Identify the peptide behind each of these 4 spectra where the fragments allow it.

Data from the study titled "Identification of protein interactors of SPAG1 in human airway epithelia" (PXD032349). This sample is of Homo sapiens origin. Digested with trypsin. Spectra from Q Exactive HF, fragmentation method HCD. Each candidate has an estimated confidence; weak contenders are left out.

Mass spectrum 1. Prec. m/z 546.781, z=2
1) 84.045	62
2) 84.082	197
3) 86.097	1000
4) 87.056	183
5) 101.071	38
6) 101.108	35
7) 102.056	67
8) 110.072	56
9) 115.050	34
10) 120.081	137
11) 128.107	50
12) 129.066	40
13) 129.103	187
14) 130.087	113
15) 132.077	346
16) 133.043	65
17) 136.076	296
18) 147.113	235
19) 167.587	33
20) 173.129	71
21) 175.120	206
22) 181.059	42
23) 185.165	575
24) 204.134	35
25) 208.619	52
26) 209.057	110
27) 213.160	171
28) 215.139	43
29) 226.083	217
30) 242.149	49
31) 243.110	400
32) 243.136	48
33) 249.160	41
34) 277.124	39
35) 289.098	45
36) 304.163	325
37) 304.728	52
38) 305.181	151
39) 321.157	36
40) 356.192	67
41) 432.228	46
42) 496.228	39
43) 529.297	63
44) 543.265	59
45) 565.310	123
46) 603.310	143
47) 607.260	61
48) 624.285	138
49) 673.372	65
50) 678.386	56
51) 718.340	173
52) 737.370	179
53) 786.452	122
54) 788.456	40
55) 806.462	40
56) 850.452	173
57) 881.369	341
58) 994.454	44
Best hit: NQLIQMAM(+15.99)K
Estimated confidence: 50%
Close rivals: NQLIQM(+15.99)AMK, 45%
Localization is not certain.
Matched peaks (best match): 147.113 y1, 496.228 y4, 624.285 y5, 737.370 y6, 850.452 y7, 243.110 b2, 356.192 b3, 129.103 y1-H2O, 130.087 y1-NH3, 277.124 y2-NH3, 432.228 y4-CH4SO, 607.260 y5-NH3, 673.372 y6-CH4SO, 786.452 y7-CH4SO, 226.083 b2-NH3, 87.056 a1, 84.045 imm Q-NH3, 84.082 imm K-NH3, 86.097 imm L/I, 101.071 imm Q, 101.108 imm K

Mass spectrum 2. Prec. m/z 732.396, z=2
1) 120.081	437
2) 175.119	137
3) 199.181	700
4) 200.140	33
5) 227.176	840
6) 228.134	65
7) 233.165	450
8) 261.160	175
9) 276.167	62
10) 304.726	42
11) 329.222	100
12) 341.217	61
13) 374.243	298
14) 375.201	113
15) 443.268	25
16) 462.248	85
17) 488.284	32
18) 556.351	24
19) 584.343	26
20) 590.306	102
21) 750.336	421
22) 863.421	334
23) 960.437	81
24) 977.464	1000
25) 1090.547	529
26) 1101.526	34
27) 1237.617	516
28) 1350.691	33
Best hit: ILFINLC(+57.02)QWTR
Estimated confidence: 99%
Matched peaks: 175.119 y1, 276.167 y2, 462.248 y3, 590.306 y4, 750.336 y5, 863.421 y6, 977.464 y7, 1090.547 y8, 1237.617 y9, 1350.691 y10, 227.176 b2, 374.243 b3, 960.437 y7-NH3, 584.343 b5-NH3, 199.181 a2, 200.140 int(IN-CO), 228.134 int(IN), 233.165 int(LF-CO), 261.160 int(LF), 341.217 int(INL), 375.201 int(FIN), 488.284 int(LFIN), 120.081 imm F

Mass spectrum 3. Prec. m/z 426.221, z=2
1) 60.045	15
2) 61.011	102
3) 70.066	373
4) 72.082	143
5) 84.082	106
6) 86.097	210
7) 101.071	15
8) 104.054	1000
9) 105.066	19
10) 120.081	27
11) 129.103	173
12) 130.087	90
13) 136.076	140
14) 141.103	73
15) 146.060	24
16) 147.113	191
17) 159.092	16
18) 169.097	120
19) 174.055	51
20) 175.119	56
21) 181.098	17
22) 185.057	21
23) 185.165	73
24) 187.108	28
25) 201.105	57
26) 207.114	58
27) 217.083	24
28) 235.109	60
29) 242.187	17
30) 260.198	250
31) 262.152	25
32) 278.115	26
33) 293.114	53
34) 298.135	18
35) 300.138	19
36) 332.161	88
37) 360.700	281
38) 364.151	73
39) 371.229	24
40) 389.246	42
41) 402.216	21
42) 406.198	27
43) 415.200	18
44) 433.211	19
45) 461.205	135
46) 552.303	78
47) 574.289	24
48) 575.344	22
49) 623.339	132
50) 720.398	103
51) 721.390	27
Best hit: MPAYELK
Estimated confidence: 99%
Matched peaks: 147.113 y1, 260.198 y2, 389.246 y3, 552.303 y4, 623.339 y5, 720.398 y6, 360.700 y6^2+, 300.138 b3, 129.103 y1-H2O, 130.087 y1-NH3, 242.187 y2-H2O, 371.229 y3-H2O, 201.105 a2, 141.103 int(PA-CO), 169.097 int(PA), 207.114 int(AY-CO), 235.109 int(AY), 293.114 int(YE), 332.161 int(PAY), 364.151 int(AYE), 406.198 int(YEL), 461.205 int(PAYE), 574.289 int(PAYEL), 70.066 imm P, 84.082 imm K-NH3, 86.097 imm L/I, 104.054 imm M, 136.076 imm Y

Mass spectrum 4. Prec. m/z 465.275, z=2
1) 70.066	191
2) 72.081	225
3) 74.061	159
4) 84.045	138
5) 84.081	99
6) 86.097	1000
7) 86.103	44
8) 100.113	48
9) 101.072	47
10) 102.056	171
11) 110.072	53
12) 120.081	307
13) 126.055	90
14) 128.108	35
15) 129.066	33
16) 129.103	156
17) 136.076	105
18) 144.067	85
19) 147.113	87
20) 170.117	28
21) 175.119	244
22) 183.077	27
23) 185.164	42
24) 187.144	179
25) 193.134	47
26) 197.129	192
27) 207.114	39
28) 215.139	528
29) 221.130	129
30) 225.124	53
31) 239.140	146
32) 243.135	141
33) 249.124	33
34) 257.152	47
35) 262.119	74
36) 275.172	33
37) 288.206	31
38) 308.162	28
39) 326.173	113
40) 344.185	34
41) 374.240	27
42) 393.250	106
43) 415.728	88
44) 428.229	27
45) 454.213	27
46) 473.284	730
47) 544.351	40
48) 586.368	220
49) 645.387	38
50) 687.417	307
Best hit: ELTLGQIR
Estimated confidence: 99%
Matched peaks: 175.119 y1, 288.206 y2, 473.284 y4, 586.368 y5, 687.417 y6, 243.135 b2, 344.185 b3, 225.124 b2-H2O, 326.173 b3-H2O, 102.056 a1, 215.139 a2, 74.061 imm T, 84.045 imm E-H2O, 86.097 imm L/I, 101.072 imm Q